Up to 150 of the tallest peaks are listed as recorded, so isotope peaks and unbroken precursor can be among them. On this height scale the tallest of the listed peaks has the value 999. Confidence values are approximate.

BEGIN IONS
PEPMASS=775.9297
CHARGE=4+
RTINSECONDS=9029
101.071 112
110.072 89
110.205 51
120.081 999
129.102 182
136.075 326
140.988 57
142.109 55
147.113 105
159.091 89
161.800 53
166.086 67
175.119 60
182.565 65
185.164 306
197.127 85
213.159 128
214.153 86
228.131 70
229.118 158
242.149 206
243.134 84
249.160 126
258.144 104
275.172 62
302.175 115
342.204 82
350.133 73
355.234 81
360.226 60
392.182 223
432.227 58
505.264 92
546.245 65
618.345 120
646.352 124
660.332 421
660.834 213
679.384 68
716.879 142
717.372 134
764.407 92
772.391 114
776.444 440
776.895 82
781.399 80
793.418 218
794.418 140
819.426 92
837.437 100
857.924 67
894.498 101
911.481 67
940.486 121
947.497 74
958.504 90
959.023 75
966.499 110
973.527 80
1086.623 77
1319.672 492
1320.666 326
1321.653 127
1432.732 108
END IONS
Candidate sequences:
- LYDIILQNLVELLQLPGLEEDRTFQK (90%)
Modified residues: none | Calculated mass: 3099.6856 Da | Error: +1.3 ppm | Matched intensity: 65% | Protein: Signal recognition particle subunit SRP68 (Srp68, Q8BMA6) | Order not fixed by the main ion series: L1-D3, L6-N8, E11-L12, L13-Q14, P16-D21, R22-F24
Annotation: immonium Q = 101.071, immonium F = 120.081, y1-H2O = 129.102, immonium Y = 136.075, y1 = 147.113, internal-LV-CO = 185.164, internal-LV = 213.159, internal-LQ-CO = 214.153, internal-NL = 228.131, internal-DI = 229.118, internal-LQ = 242.149, internal-EL = 243.134, a2 = 249.160, y2-NH3 = 258.144, y2 = 275.172, internal-DII = 342.204, internal-ILQ = 355.234, b3 = 392.182, b4 = 505.264, b5 = 618.345, y11++ = 660.332, y11++ iso1 = 660.834, y5 = 679.384, y12++ = 716.879, y13-NH3++ = 772.391, y14++ = 837.437, y16++ = 958.504, b8 = 973.527, b9 = 1086.623, y11 = 1319.672, y11 iso1 = 1320.666, y12 = 1432.732

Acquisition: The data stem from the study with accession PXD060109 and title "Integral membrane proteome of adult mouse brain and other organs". Derived from Mus musculus. Recorded for this sample: genotype: wild type; material: spleen; extract: integral membrane fraction (carbonate-extracted); time: adult. Protein cleavage by trypsin.